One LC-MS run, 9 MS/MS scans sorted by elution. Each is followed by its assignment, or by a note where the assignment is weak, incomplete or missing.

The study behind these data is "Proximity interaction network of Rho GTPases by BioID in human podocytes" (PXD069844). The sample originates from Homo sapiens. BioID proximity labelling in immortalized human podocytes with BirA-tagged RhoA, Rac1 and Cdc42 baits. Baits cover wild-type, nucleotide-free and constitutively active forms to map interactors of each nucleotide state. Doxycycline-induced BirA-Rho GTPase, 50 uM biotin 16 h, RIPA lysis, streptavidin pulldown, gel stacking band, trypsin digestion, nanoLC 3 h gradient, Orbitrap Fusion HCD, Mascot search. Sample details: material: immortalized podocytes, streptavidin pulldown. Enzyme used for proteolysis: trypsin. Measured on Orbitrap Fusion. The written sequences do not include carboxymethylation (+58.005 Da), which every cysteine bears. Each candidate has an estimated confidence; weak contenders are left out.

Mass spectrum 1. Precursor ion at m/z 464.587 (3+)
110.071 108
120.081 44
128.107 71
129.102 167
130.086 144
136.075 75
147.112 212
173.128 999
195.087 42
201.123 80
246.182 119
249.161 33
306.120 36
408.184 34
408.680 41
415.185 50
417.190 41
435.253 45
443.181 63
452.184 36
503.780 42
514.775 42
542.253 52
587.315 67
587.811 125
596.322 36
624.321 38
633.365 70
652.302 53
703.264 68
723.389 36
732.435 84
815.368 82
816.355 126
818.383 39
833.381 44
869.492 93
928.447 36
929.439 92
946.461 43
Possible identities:
* SIQGHHVCLLVK (prob. 99%)
Modifications: only the fixed ones | Explained intensity: 64% | Cleavages seen: 7 of 11
Annotation: 147.11 [y1+]; 246.18 [y2+]; 633.37 [y5+]; 732.44 [y6+]; 869.49 [y7+]; 435.25 [y7++]; 503.78 [y8++]; 596.32 [y10++]; 201.12 [b2+]; 129.10 [y1-H2O+]; 130.09 [y1-NH3+]; 587.81 [y10-NH3++]; 173.13 [a2+]; 195.09 [int GH]; 110.07 [H immonium]

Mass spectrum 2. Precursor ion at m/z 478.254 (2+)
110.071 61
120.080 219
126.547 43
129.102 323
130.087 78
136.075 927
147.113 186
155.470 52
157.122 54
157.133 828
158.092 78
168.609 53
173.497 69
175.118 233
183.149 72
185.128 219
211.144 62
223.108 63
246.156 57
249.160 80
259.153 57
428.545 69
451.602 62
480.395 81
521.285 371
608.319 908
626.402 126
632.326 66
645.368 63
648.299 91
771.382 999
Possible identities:
* ALYSFQAR (prob. 99%)
Modifications: none | Explained intensity: 73% | Cleavages seen: 5 of 7
Annotation: 175.12 [y1+]; 246.16 [y2+]; 521.29 [y4+]; 608.32 [y5+]; 771.38 [y6+]; 185.13 [b2+]; 158.09 [y1-NH3+]; 157.13 [a2+]; 120.08 [F immonium]; 136.08 [Y immonium]

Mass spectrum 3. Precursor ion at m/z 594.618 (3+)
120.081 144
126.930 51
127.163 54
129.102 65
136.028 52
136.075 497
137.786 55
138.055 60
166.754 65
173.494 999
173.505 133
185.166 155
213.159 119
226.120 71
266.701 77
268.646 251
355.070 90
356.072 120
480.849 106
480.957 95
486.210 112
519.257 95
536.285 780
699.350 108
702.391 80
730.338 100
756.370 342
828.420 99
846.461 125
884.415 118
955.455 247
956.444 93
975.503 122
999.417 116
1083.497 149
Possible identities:
* FNSHPFPGAAGYPTYR (prob. 90%)
Modifications: none | Explained intensity: 51% | Cleavages seen: 7 of 15
Annotation: 536.29 [y4+]; 268.65 [y4++]; 699.35 [y5+]; 756.37 [y6+]; 486.21 [b4+]; 730.34 [b6+]; 884.42 [b8+]; 955.46 [b9+]; 1083.50 [b11+]; 519.26 [y4-NH3+]; 226.12 [int PGA]; 120.08 [F immonium]; 136.08 [Y immonium]

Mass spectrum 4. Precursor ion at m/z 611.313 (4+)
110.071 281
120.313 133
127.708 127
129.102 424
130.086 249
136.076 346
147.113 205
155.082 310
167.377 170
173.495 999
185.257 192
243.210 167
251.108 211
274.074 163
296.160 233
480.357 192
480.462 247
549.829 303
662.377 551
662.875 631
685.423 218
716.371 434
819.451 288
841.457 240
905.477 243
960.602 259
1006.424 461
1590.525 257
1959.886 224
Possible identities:
* (pyro)-QALAEHEDELPEHFKPSQLIK (prob. 90%)
Modifications: cyclisation to pyroglutamate on the N-terminus | Explained intensity: 51% | Cleavages seen: 7 of 20
Annotation: 147.11 [y1+]; 685.42 [y6+]; 960.60 [y8+]; 662.38 [y11++]; 905.48 [y15++]; 716.37 [y18+++]; 296.16 [b3+]; 1006.42 [b9+]; 129.10 [y1-H2O+]; 130.09 [y1-NH3+]; 155.08 [a2+]; 110.07 [H immonium]; 662.88 [y11++ isotope]

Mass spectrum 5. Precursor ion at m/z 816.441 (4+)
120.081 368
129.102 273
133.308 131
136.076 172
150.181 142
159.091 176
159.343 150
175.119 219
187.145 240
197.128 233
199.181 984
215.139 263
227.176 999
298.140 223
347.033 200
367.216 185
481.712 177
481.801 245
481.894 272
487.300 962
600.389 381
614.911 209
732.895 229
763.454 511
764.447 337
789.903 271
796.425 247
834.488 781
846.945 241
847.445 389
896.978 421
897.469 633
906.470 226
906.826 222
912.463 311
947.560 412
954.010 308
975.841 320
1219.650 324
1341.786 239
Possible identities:
* ILITQEKPSAEFITLNDCLQLAYLPSKR (prob. 90%)
Modifications: only the fixed ones | Explained intensity: 53% | Cleavages seen: 9 of 27
Annotation: 175.12 [y1+]; 487.30 [y4+]; 600.39 [y5+]; 763.45 [y6+]; 834.49 [y7+]; 947.56 [y8+]; 789.90 [y13++]; 896.98 [y15++]; 227.18 [b2+]; 199.18 [a2+]; 187.15 [int IT-CO]; 197.13 [int IT-H2O]; 215.14 [int IT]; 120.08 [F immonium]; 136.08 [Y immonium]

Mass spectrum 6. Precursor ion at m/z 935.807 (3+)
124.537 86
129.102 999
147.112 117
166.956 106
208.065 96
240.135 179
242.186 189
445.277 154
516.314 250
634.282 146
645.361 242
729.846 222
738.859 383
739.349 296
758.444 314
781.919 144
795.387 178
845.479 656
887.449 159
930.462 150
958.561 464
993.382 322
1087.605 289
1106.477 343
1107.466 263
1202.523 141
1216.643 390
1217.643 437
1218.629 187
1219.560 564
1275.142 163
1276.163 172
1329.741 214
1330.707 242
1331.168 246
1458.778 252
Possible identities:
* KQDFDEDDILKELEELSLEAQGIK (prob. 99%)
Modifications: none | Explained intensity: 78% | Cleavages seen: 16 of 23
Annotation: 147.11 [y1+]; 445.28 [y4+]; 516.31 [y5+]; 645.36 [y6+]; 758.44 [y7+]; 845.48 [y8+]; 958.56 [y9+]; 1087.61 [y10+]; 1216.64 [y11+]; 1329.74 [y12+]; 1458.78 [y13+]; 1275.14 [y22++]; 634.28 [b5+]; 993.38 [b8+]; 1106.48 [b9+]; 1219.56 [b10+]; 738.86 [b12++]; 795.39 [b13++]; 129.10 [y1-H2O+]; 242.19 [y2-H2O+]; 240.14 [b2-NH3+]; 1202.52 [b10-NH3+]; 729.85 [b12-H2O++]; 1217.64 [y11+ isotope]

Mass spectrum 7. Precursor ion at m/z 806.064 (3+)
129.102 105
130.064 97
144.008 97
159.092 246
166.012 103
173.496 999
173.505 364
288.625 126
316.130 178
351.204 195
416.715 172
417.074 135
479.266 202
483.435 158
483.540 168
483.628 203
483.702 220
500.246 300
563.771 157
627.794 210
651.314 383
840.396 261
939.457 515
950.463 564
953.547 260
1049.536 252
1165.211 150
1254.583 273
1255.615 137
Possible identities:
* RDLDPNEVWEIVGELGDGAFGK (prob. 90%)
Modifications: none | Explained intensity: 51% | Cleavages seen: 9 of 21
Annotation: 351.20 [y3+]; 479.27 [y5+]; 651.31 [y7+]; 950.46 [y10+]; 1049.54 [y11+]; 500.25 [b4+]; 840.40 [b7+]; 939.46 [b8+]; 1254.58 [b10+]; 627.79 [b10++]; 129.10 [y1-H2O+]; 316.13 [int WE]; 159.09 [W immonium]

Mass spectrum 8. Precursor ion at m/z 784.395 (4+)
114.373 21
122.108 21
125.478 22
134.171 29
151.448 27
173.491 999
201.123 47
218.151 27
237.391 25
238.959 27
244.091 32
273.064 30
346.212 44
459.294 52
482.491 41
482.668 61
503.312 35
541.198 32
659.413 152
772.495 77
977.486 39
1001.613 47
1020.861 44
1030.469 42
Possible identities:
* LSDSTTGADSLLDISSEADQQDLLSLLQAK (prob. 60%)
Annotation: 218.15 [y2+]; 346.21 [y3+]; 459.29 [y4+]; 659.41 [y6+]; 772.50 [y7+]; 201.12 [b2+]; 1030.47 [b11-H2O+]

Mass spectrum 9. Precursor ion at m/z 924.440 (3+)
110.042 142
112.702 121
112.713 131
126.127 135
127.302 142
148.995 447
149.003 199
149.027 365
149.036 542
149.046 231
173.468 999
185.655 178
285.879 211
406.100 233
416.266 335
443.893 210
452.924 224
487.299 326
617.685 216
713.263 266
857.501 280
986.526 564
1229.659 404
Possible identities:
* YCM(ox)QLAQIQEM(ox)IGSVEEQLAQLR (prob. 60%)
Annotation: 416.27 [y3+]; 487.30 [y4+]; 986.53 [y8+]; 1229.66 [y11+]; 713.26 [b5+]